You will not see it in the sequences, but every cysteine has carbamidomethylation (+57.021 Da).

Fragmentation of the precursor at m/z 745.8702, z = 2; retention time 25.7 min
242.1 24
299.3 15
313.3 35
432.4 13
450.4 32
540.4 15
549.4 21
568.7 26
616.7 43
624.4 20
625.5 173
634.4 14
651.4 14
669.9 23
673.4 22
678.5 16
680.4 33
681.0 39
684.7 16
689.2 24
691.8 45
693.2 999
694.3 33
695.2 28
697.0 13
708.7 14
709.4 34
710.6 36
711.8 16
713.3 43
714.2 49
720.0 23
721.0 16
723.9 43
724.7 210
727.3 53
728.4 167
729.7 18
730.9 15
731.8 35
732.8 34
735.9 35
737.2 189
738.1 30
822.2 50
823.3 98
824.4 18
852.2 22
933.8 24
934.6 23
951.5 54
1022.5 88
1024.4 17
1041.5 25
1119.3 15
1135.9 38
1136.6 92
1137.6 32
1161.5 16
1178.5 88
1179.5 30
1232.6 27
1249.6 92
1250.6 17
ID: LQINAQNCVHCK[Label:13C(6)] [very high, 99%]
PTMs: a heavy SILAC label on K12
Formula: C54[13C]6H101N21O19S2
Monoisotopic mass: 1489.7225 Da
Error: +2.2 ppm
Matched intensity: 32%
Bonds covered: 9 of 11
Species: Mus musculus
Observed mass: 1489.726 Da
Residues the ladder does not order: L1-Q2, C11-K12
Explained peaks: 313.3 is y_2, 450.4 is y_3, 549.4 is y_4, 709.4 is y_5, 823.3 is y_6, 951.5 is y_7, 1022.5 is y_8, 1136.6 is y_9, 1249.6 is y_10, 625.5 is y_10++, 242.1 is b_2, 1041.5 is b_9, 1178.5 is b_10, 1232.6 is y_10-NH3, 737.2 is precursor-H2O++, 824.4 is y_6 isotope, 1137.6 is y_9 isotope, 1179.5 is b_10 isotope, 1250.6 is y_10 isotope

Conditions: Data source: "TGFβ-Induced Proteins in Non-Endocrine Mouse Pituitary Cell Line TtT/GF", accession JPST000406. The sample derives from Mus musculus. Conditions of this sample: strain: TtT/GF; material: cultured cells; silac mix: vehicle (light) and TGFβ (heavy); fraction: fraction 23. Protease for the digest: trypsin. The spectra were recorded on LTQ Orbitrap. Low-resolution MS/MS; allow 0.5 m/z on fragment masses.